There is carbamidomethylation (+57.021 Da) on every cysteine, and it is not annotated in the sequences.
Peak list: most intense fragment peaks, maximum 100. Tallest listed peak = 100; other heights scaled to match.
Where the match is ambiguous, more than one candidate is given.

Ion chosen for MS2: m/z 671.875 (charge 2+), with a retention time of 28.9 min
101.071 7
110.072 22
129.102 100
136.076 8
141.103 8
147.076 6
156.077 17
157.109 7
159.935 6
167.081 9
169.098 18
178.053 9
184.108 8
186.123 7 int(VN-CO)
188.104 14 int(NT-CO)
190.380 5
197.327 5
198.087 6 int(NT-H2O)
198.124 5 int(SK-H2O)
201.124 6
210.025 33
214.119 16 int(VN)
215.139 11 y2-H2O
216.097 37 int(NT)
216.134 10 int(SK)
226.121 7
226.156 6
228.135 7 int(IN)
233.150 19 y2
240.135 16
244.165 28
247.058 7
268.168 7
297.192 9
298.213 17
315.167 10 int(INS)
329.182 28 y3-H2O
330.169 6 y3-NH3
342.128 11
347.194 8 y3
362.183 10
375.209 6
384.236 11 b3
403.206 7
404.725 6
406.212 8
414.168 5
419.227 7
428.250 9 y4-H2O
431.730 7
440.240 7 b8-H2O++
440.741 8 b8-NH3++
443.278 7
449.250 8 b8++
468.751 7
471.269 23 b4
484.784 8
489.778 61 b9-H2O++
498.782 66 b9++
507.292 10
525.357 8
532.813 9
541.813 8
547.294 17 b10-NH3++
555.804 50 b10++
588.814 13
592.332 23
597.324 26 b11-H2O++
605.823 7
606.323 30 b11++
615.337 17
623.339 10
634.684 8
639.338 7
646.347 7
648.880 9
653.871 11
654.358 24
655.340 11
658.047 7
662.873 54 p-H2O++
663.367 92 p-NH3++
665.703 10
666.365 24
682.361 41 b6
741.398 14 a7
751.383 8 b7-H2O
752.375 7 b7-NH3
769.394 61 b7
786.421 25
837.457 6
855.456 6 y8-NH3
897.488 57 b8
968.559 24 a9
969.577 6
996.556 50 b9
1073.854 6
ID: RINSPNSKVNTL (confidence 0.99)
Modifications: none
Molecular formula: C56H99N19O19
Calculated monoisotopic mass: 1341.7365 Da
Explained intensity: 56%
Bonds covered: 8 of 11
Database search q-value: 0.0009
Organism: Homo sapiens
Measured neutral mass: 1341.735 Da
Termini: one end was not made by the enzyme
Order taken from the database: R1-N3, P5-N6

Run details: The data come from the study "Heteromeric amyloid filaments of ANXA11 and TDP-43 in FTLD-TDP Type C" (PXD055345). Sample species: Homo sapiens. Conditions of this sample: material: prefrontal cortex, sarkosyl-insoluble filament extract; clinical group: FTLD-TDP type C; extract: sarkosyl-insoluble, chymotrypsin digest; fraction: 3. For digestion, chymotrypsin was used. MS/MS on Q Exactive Plus, fragmentation by HCD.